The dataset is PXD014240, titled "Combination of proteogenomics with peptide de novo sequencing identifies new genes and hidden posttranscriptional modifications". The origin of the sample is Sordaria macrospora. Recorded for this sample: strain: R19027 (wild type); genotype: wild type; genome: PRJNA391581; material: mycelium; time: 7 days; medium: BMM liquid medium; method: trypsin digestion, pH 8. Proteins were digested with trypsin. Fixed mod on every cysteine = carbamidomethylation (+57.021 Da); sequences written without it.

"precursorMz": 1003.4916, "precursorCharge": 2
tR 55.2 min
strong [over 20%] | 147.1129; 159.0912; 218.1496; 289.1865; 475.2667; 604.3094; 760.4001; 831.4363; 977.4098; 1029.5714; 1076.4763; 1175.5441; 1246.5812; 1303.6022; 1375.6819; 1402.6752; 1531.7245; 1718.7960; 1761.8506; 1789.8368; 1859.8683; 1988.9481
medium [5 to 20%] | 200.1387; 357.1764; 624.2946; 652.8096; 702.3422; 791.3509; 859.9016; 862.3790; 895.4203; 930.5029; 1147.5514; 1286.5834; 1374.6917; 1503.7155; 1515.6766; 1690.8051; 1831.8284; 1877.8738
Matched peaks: 147.11 = y1, 200.14 = y2-H2O, 218.15 = y2, 862.38 = y7, 1374.69 = y11, 1402.68 = b12, 1531.72 = b13, 1859.87 = b16
Peptide call: TETQATRVEKEEEQEAK (90%)
Mods: none
Calculated mass: 2004.9600 Da
Precursor mass error: +4.3 ppm
Cleavages seen: 6 of 16
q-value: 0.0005
From protein: Mitochondrial outer membrane protein OM14 C-terminal domain-containing protein (SMACR_05635, A0A8S8ZIN9)